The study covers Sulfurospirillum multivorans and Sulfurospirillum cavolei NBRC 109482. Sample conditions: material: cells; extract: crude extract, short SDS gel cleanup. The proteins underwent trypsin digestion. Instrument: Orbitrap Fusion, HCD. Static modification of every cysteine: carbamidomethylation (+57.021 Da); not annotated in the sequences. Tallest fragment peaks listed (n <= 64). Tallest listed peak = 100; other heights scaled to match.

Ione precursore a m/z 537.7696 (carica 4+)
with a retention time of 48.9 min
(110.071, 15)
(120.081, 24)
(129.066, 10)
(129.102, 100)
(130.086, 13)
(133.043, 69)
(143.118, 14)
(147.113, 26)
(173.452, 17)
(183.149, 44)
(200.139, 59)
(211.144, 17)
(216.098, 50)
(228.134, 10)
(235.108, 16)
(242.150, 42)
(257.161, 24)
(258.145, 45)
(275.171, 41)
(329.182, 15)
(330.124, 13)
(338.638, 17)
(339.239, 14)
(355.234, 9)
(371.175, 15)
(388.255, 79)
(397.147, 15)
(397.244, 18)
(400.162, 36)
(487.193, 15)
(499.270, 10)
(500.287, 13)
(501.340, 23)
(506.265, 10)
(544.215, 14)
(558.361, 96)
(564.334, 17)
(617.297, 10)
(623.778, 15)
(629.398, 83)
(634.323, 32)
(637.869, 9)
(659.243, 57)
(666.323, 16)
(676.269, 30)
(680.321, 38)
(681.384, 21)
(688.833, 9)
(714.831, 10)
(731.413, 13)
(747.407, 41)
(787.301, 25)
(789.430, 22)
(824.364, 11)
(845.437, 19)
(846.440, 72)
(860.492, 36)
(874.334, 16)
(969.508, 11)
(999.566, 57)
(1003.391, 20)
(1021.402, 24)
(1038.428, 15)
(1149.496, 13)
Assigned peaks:
* 147.113 = y1
* 275.171 = y2
* 388.255 = y3
* 501.340 = y4
* 558.361 = y5
* 629.398 = y6
* 789.430 = y7
* 999.566 = y9
* 500.287 = y9++
* 564.334 = y10++
* 637.869 = y11++
* 681.384 = y12++
* 400.162 = b3
* 487.193 = b4
* 544.215 = b5
* 659.243 = b6
* 330.124 = b6++
* 787.301 = b7
* 874.334 = b8
* 1021.402 = b9
* 1149.496 = b10
* 623.778 = b11++
* 680.321 = b12++
* 824.364 = b15++
* 129.102 = y1-H2O
* 130.086 = y1-NH3
* 257.161 = y2-H2O
* 258.145 = y2-NH3
* 1003.391 = b9-H2O
* 235.108 = a2
* 129.066 = internal AG
* 183.149 = internal PI-CO
* 211.144 = internal PI
* 216.098 = internal QS
* 242.150 = internal IQ
* 339.239 = internal KPI
* 355.234 = internal IIQ
* 371.175 = internal PIC
* 397.147 = internal HSGD
* 499.270 = internal KPIC
* 110.071 = immonium H
* 120.081 = immonium F
* 133.043 = immonium C(cam)
Assignment: DFHSGDQSFKPICAGIIQK
Match probability: 0.99
Modifications: only the fixed ones
Calculated monoisotopic mass: 2147.0470 Da
Bonds covered: 16 of 18
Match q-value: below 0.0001
Protein match: Redox-active protein (SMUL_2097, A0AA86AP79)
Position in protein: 110-128
Neutral mass: 2147.049 Da